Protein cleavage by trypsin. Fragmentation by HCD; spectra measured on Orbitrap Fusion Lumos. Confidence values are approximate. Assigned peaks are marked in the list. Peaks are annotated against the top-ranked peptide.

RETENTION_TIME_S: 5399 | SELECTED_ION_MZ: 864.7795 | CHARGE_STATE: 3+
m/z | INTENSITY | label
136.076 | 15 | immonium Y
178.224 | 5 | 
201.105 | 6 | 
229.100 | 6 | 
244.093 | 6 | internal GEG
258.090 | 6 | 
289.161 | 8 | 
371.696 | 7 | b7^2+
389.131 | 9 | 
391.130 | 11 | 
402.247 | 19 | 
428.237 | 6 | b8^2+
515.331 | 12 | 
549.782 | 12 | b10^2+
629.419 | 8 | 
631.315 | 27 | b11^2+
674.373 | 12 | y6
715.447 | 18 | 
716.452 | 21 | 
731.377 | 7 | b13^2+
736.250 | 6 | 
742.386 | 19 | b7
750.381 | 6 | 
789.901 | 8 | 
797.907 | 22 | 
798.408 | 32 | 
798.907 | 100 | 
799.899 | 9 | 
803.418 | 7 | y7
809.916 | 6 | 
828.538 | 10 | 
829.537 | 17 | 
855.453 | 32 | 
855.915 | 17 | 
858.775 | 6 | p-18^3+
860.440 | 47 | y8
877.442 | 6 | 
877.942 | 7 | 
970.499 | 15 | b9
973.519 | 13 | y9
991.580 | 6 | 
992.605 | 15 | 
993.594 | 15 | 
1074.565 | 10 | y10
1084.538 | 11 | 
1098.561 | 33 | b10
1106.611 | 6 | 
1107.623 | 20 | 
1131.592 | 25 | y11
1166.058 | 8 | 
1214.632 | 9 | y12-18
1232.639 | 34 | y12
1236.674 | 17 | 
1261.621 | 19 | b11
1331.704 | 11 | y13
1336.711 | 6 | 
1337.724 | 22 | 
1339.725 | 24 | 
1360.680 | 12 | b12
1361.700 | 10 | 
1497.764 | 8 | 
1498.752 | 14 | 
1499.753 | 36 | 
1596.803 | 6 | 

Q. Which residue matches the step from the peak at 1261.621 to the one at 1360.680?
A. The gap amounts to 99.059; the matching residue is valine (V) at residue mass 99.068.

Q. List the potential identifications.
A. RAEISNAIDQYVTGTIGEGEDLIK - very strong

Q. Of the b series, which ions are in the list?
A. b7, b8, b9, b10, b11, b12 and b13.

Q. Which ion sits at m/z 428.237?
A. The ion b8^2+ gives the peak at m/z 428.237; it corresponds to the first 8 residues (RAEISNAI), charge 2+.

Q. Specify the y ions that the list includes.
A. y6, y7, y8, y9, y10, y11, y12 and y13.